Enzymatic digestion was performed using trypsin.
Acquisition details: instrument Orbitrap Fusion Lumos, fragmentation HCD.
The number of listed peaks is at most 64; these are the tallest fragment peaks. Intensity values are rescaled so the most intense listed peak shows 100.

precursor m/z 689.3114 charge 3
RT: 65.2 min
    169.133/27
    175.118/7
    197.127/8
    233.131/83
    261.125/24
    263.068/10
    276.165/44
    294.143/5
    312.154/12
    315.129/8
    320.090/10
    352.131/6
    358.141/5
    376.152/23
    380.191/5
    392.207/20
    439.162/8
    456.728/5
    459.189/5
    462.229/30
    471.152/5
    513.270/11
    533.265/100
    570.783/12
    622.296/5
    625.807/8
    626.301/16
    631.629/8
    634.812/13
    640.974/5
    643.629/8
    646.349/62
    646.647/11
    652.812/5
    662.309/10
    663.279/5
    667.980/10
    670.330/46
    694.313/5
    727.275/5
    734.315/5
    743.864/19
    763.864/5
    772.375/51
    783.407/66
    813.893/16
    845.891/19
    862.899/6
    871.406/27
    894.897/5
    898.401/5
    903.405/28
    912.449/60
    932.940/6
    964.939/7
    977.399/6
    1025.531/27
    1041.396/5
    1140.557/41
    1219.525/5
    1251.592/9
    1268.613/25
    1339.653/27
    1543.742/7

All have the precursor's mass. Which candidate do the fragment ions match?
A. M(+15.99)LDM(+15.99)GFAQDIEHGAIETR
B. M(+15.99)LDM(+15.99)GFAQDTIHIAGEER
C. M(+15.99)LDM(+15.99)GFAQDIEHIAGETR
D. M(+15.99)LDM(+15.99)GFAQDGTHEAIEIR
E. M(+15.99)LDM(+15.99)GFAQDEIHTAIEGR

M(+15.99)LDM(+15.99)GFAQDIEHIAGETR, labeled C. Matched b and y fragment ions: 24 for A, 18 for B, 26 for C, 18 for D and 21 for E.

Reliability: 99%
Fragment assignments: y1 = 175.12, b2-CH4SO = 197.13, a2 = 233.13, b2 = 261.13, int(DM(+15.99)) = 263.07, y2 = 276.17, b3-CH4SO = 312.15, int(AQD) = 315.13, int(DM(+15.99)G) = 320.09, int(M(+15.99)GF) = 352.13, b3-H2O = 358.14, b3 = 376.15, int(IEH) = 380.19, y7²⁺ = 392.21, y8²⁺ = 456.73, b4-CH4SO = 459.19, y4 = 462.23, y9²⁺ = 513.27, y5 = 533.27, y10²⁺ = 570.78, y11-H2O²⁺ = 625.81, y11-NH3²⁺ = 626.30, y11²⁺ = 634.81, y6 = 646.35, b6-CH4SO = 663.28, precursor-CH4SO³⁺ = 667.98, y12²⁺ = 670.33, b6 = 727.28, b7-CH4SO = 734.32, y13²⁺ = 743.86, y14-NH3²⁺ = 763.86, y14²⁺ = 772.38, y7 = 783.41, y15-CH4SO²⁺ = 813.89, y15²⁺ = 845.89, y16-CH4SO²⁺ = 871.41, y16-NH3²⁺ = 894.90, y16²⁺ = 903.41, y8 = 912.45, b9-CH4SO = 977.40, y9 = 1025.53, b9 = 1041.40, y10 = 1140.56, b11-CH4SO = 1219.53, y11-NH3 = 1251.59, y11 = 1268.61, y12 = 1339.65, y14 = 1543.74